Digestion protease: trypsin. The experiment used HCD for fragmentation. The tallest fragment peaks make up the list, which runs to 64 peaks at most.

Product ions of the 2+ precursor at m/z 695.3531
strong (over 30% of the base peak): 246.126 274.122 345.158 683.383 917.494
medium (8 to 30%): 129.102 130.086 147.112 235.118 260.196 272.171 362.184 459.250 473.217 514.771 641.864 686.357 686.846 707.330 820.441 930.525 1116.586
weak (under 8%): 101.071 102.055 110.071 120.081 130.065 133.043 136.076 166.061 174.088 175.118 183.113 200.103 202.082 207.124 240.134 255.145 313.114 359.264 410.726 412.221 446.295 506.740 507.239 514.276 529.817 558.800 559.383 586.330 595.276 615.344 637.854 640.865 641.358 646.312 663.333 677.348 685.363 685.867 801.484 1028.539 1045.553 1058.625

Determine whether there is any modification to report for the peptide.
Yes. Modification(s): carbamidomethylation on C1.

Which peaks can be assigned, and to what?
917.494 is y9, 683.383 is y7, 345.158 is b3, 246.126 is a2, 274.122 is b2, 686.846 is prec-17(2+), 235.118 is internal PH, 1116.586 is y11, 686.357 is prec-18(2+), 707.330 is b6, 459.250 is y9(2+), 820.441 is y8, 473.217 is b4, 272.171 is y2, 514.771 is y10-17(2+), 175.118 is y1, 133.043 is a1, 207.124 is internal PH-28, 1045.553 is y10, 110.071 is imm(H), 514.276 is y10-18(2+), 558.800 is y11(2+), 410.726 is y8(2+), 200.103 is internal AQ, 101.071 is imm(Q), 586.330 is y6, 255.145 is y2-17, 615.344 is y12(2+), 412.221 is internal PGTGV

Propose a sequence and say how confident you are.
C[Carbamidomethyl]LAQPHPGTGVPR
Conf.: fairly confident

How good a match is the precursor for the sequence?
m/z calculated: 695.3564. Resulting error: -4.8 ppm.